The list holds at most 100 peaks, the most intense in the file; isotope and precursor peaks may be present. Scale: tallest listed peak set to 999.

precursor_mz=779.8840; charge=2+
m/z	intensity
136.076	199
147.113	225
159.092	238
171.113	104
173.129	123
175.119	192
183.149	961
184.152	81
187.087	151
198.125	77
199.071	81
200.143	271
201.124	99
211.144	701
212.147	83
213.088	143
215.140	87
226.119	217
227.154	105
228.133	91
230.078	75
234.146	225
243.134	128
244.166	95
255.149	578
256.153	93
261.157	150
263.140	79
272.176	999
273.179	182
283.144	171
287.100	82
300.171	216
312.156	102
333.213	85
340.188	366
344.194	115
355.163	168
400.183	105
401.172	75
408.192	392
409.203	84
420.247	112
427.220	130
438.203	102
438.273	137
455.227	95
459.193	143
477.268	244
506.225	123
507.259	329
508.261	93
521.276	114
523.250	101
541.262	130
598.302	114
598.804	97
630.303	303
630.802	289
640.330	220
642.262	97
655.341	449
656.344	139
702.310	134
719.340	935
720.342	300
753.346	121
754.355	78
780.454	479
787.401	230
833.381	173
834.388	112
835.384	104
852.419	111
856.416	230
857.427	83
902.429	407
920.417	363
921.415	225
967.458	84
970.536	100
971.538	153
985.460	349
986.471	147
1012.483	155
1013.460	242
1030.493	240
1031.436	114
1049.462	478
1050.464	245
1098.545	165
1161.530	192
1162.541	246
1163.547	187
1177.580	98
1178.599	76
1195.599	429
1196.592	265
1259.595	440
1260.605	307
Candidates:
- WLPLESNPDVM[+15.9949]NK [0.99]
Modified residues: oxidation on M11; Molecular formula: C69H107N17O22S; Monoisotopic mass: 1557.7497 Da; Error: +2.4 ppm; Matched intensity: 52%; Backbone bonds with an ion: 10 of 12; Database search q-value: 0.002; Residues whose order the peaks leave open: W1-L2, P8-D9
Matched peaks: y1+ at 147.113, y2+ at 261.157, y3+ at 408.192, y4+ at 507.259, y6+ at 719.340, y7+ at 833.381, y8+ at 920.417, y9+ at 1049.462, y10+ at 1162.541, y11+ at 1259.595, y11++ at 630.303, b2+ at 300.171, y3-CH4SO+ at 344.194, y6-CH4SO+ at 655.341, y6-NH3+ at 702.310, y8-CH4SO+ at 856.416, y9-CH4SO+ at 985.460, y10-CH4SO+ at 1098.545, y11-CH4SO+ at 1195.599, y11-CH4SO++ at 598.302, a2+ at 272.176, internal-PDV at 312.156, internal-PLE at 340.188, internal-PLES at 427.220, internal-PDVM[+15.9949] at 459.193, internal-PLESN at 541.262, imm. W at 159.092, a2+ isotope at 273.179, y4+ isotope at 508.261, y11-CH4SO++ isotope at 598.804, y11++ isotope at 630.802, y6-CH4SO+ isotope at 656.344, y6+ isotope at 720.342, y7+ isotope at 834.388, y7+ 2nd isotope at 835.384, y8+ isotope at 921.415, y9-CH4SO+ isotope at 986.471, y9+ isotope at 1050.464, y10+ isotope at 1163.547, y11-CH4SO+ isotope at 1196.592, y11+ isotope at 1260.605

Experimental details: Coral skeleton with tissue was lysed in 5% SDS by brushing and tip sonication, then reduced (DTT), alkylated (CAA) and trypsin-digested on micro S-traps; label-free bottom-up LC-MS/MS on an Orbitrap Fusion Lumos. Conditions of this sample: organism: Pseudodiploria clivosa; material: coral nubbin (tissue with skeleton). Enzymatic digestion was performed using trypsin. Spectra from Orbitrap Fusion Lumos.